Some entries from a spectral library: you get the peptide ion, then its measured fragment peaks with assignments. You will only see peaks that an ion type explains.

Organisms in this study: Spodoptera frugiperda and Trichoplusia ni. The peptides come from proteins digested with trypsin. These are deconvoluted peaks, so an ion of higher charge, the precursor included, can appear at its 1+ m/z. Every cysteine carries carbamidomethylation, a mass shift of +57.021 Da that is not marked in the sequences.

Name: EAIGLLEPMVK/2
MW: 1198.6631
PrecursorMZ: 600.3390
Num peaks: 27
129.1024 101 y1-H2O
130.0865 81 y1-NH3
143.1179 103 internal IG-CO
147.1129 153 y1
157.1336 95 internal AI-CO
171.1129 110 internal IG
173.0923 330 a2
183.0766 207 b2-H2O
185.1286 55 internal AI
201.0874 484 b2
201.1056 65 internal PM-CO
229.1003 220 internal PM
243.1339 78 internal LE
246.1813 186 y2
284.1970 105 internal IGL
296.1607 228 b3-H2O
314.1712 55 b3
328.1687 215 internal PMV
353.1822 215 b4-H2O
377.2227 60 y3
413.2404 50 internal GLLE
474.2747 999 y4
585.3072 155 y5-H2O
603.3175 129 y5
716.4014 270 y6
829.4853 88 y7
886.5065 431 y8
Assignment confidence: 0.99

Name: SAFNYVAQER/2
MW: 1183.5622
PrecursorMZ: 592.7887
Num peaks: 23
120.0810 999 immonium F
131.0816 278 a2
136.0757 110 immonium Y
158.0923 40 y1-NH3
159.0764 152 b2
175.1190 250 y1
234.1237 39 internal FN-CO
250.1186 69 internal NY-CO
262.1181 258 internal FN
278.1138 52 internal NY
287.1331 82 y2-NH3
304.1608 59 y2
306.1444 64 b3
425.1816 54 internal FNY
432.2206 82 y3
486.2297 51 y4-NH3
503.2563 520 y4
602.3255 480 y5
765.3878 394 y6
862.4050 65 y7-NH3
879.4307 358 y7
1009.4728 53 y8-NH3
1026.4989 122 y8
Assignment confidence: 0.99

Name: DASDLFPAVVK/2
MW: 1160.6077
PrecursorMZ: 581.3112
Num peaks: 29
120.0810 103 immonium F
129.1024 82 y1-H2O
130.0864 66 y1-NH3
141.1021 37 internal PA-CO
147.1128 156 y1
159.0765 999 a2
169.0972 222 internal PA
175.0715 47 internal SD-CO
187.0714 611 b2
201.1234 128 internal DL-CO
203.0663 94 internal SD
229.1182 79 internal DL
233.1649 49 internal LF-CO
246.1813 181 y2
256.0929 93 b3-H2O
261.1593 35 internal LF
268.1657 445 internal PAV
274.1031 106 b3
345.2494 114 y3
367.2338 185 internal PAVV
371.1194 91 b4-H2O
389.1302 106 b4
415.2337 118 internal FPAV
416.2874 40 y4
513.3411 671 y5
660.4076 365 y6
773.4916 141 y7
888.5182 85 y8
975.5510 92 y9
Assignment confidence: 0.99

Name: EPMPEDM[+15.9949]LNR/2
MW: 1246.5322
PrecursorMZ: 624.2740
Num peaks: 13
158.0925 156 y1-NH3
175.1191 657 y1
199.1078 344 a2
209.0916 261 b2-H2O
227.1025 263 b2
340.1327 280 b3-H2O
485.2823 189 y4-CH4SO
664.3082 211 y5
729.3535 190 y6-CH4SO
793.3502 177 y6
826.4051 969 y7-CH4SO
890.4034 999 y7
957.4444 138 y8-CH4SO
Assignment confidence: 0.99